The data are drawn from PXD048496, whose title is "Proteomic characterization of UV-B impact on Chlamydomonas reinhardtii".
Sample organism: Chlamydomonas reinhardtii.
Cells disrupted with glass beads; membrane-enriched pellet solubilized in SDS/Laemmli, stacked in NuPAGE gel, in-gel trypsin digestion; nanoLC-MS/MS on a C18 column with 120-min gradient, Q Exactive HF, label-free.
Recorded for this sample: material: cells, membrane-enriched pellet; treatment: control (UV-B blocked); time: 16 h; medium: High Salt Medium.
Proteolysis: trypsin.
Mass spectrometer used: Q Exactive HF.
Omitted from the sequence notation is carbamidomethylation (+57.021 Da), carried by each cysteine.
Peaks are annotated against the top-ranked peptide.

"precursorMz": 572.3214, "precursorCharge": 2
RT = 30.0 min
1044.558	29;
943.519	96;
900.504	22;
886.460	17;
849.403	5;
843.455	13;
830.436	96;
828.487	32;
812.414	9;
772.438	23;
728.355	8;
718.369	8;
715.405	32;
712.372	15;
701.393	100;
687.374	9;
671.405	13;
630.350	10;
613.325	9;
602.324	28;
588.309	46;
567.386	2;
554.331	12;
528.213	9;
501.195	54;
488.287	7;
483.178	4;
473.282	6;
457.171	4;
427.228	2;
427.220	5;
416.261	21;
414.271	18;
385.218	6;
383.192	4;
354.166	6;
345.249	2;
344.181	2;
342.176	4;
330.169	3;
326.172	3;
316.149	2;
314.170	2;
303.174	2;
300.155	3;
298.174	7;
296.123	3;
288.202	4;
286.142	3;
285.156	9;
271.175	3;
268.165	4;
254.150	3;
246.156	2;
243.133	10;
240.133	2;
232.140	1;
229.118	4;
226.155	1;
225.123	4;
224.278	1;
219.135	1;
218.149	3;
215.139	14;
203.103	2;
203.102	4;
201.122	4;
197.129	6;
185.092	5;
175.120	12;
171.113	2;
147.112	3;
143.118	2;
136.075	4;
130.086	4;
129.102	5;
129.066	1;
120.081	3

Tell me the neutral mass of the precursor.
From (m/z − 1.00728) × 2 we get 1142.628 Da.

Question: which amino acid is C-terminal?
R, that is, arginine.

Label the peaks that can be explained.
y1 (175.120) | y2 (246.156) | y4 (473.282) | y5 (602.324) | y6 (715.405) | y7 (828.487) | y9 (1044.558) | b3 (316.149)

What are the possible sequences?
VSELLEQVAR [99%]
Looks chimeric with: TTLEIGDLQR, 2+, precursor 573.31. Ions: b2 (203.102) | y2 (303.174) | y3 (416.261) | y5 (588.309) | y6 (701.393) | y7 (830.436) | y8 (943.519)